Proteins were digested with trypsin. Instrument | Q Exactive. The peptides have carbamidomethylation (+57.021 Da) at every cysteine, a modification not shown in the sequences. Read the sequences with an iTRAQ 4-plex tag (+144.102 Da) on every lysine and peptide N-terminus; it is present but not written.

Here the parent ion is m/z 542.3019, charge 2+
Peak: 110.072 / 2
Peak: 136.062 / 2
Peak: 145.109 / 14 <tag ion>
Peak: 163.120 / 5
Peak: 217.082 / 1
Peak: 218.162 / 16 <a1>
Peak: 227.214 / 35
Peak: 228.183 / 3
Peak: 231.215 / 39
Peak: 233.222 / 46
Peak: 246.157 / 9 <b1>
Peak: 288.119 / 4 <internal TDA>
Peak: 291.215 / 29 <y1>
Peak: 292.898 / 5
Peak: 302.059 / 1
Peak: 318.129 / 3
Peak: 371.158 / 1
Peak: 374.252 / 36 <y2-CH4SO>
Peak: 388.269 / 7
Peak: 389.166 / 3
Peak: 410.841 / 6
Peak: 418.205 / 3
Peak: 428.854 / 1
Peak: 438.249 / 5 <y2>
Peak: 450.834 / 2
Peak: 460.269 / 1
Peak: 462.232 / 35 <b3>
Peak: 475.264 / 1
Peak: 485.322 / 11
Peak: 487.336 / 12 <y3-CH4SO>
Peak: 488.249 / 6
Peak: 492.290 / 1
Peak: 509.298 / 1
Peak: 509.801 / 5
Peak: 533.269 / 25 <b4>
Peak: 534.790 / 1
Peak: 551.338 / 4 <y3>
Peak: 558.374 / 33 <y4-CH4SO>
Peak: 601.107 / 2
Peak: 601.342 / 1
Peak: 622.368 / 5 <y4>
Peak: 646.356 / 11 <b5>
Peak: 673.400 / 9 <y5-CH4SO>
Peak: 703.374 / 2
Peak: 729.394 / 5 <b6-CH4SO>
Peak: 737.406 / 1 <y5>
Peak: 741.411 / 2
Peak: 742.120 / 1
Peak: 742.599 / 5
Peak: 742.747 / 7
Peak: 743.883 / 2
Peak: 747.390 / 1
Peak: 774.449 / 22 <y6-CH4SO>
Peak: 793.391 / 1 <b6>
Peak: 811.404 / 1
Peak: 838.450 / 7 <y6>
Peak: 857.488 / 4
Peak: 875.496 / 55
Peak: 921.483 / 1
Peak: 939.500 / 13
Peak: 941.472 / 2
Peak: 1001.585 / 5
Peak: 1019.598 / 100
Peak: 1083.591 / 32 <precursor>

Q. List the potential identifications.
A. TTDALM[Oxidation]K
Match confidence: high

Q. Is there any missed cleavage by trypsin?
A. No missed cleavages.

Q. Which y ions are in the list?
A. y1, y2, y3, y4, y5 and y6.